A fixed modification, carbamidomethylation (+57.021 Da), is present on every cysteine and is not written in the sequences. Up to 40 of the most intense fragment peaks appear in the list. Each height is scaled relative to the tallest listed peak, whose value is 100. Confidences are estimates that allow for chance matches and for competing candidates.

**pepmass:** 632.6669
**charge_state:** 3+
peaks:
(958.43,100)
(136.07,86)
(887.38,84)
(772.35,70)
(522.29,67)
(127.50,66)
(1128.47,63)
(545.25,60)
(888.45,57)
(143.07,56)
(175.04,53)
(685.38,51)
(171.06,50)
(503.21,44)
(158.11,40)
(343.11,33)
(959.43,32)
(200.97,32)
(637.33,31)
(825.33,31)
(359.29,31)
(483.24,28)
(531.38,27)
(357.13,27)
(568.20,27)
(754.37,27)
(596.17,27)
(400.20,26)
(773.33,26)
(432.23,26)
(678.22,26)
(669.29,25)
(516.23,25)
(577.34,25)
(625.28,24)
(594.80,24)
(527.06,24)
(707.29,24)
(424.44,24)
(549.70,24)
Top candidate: AVAAGIGDIGLAN(+0.98)SYYLAR
Match probability: 98%
PTMs: deamidation on N13 | Chemical formula: C85H134N22O27 | Backbone bonds with an ion: 11 of 18 | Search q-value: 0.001 | Protein: Extracellular solute-binding protein, family 1 (Tery_3377, Q10Z45) | Residues: 216-234 | Organism: Trichodesmium erythraeum | Neutral mass: 1894.979 Da | Order not shown by the fragments: A1-V2, A3-I6, G7-I9, L17-A18
Marked peaks:
mz,ion
136.07,imm Y
143.07,a2
171.06,b2
175.04,y1
343.11,y5^2
359.29,y3
483.24,b6
522.29,y4
637.33,b8-18
685.38,y5
707.29,y13^2
754.37,y6-18
772.35,y6
773.33,y6 13C
825.33,b10
887.38,y7
888.45,y7 13C
958.43,y8
959.43,y8 13C
1128.47,y10

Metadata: The biological source of the sample is Trichodesmium erythraeum IMS101. The proteins had been digested by trypsin. Tandem mass spectra were obtained on Orbitrap Fusion. Expect fragment mass errors of up to 0.5 m/z.